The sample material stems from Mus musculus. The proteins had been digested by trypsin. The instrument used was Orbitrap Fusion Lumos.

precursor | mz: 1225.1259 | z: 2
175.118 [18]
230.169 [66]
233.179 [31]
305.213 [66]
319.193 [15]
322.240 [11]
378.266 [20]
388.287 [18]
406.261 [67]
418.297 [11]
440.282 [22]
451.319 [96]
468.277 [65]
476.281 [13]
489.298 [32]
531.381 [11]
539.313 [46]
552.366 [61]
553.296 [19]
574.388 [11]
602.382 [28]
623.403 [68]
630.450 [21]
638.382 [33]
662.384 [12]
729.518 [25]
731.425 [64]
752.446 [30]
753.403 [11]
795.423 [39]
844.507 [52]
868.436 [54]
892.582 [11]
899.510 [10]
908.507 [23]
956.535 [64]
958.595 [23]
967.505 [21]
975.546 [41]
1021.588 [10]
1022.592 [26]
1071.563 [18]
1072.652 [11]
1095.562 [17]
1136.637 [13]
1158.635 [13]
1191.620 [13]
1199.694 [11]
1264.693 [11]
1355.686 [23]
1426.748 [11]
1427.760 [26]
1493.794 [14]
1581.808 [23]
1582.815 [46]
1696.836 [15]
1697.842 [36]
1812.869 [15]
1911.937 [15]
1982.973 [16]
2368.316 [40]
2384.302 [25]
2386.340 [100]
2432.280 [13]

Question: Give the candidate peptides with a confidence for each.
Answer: (tmtpro)-YAVDDVQYTDEIASVLTSR
Estimated confidence: 0.99

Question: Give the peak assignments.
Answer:
- y1, 175.118
- intact tag, 305.213
- a1, 440.282
- b1, 468.277
- y4, 476.281
- b2, 539.313
- b3, 638.382
- y6, 662.384
- b4, 753.403
- b5, 868.436
- b6, 967.505
- y9, 975.546
- b7, 1095.562
- y11, 1191.620
- y14, 1581.808
- y15, 1696.836

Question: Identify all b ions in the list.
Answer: b1, b2, b3, b4, b5, b6 and b7.

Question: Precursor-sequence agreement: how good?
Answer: That is an error of +1.1 ppm, since the calculated m/z is 1225.1245.

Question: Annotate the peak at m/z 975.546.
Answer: The ion y9 gives the peak at m/z 975.546; it corresponds to the last 9 residues (EIASVLTSR), charge 1+.